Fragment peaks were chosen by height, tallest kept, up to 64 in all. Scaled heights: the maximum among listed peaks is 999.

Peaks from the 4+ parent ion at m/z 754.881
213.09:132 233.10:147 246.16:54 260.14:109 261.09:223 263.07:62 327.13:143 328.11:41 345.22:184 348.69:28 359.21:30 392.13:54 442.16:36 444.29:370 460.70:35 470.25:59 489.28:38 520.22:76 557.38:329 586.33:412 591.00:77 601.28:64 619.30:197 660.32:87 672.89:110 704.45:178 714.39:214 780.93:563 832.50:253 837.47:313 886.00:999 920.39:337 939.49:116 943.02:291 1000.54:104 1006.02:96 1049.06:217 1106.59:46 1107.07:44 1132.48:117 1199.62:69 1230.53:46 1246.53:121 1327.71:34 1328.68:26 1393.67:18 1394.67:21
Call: MEMKVWDPDNPLTDRQIDQFLVVAR [near certain]
Formula: C133H210N36O40S2; Calculated monoisotopic mass: 3015.4946 Da; Intensity explained: 87%; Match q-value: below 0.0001; Organism: Mus musculus; Precursor neutral mass: 3015.495 Da
Annotated peaks:
ion	m/z
int. DP	213.09
a2	233.10
y2	246.16
int. MK	260.14
b2	261.09
int. PDN	327.13
y3	345.22
int. MKV	359.21
b3	392.13
int. DPDN	442.16
y4	444.29
b7^2	460.70
b4	520.22
y5	557.38
y10-17^2	586.33
y15^3	591.00
b5-18	601.28
b5	619.30
y11^2	672.89
y6	704.45
y13^2	780.93
y7	832.50
y14^2	837.47
y15^2	886.00
b7	920.39
y16^2	943.02
y17^2	1000.54
y18^2	1049.06
b9	1132.48
y20^2	1199.62
b10	1246.53

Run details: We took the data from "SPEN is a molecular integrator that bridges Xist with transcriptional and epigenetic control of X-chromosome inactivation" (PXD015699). The sample is from Mus musculus. Sample conditions: material: nuclear extract; extract: GFP-trap immunoprecipitate. The digestion used trypsin. Instrument used: Q Exactive HF-X. Fragmentation used: HCD.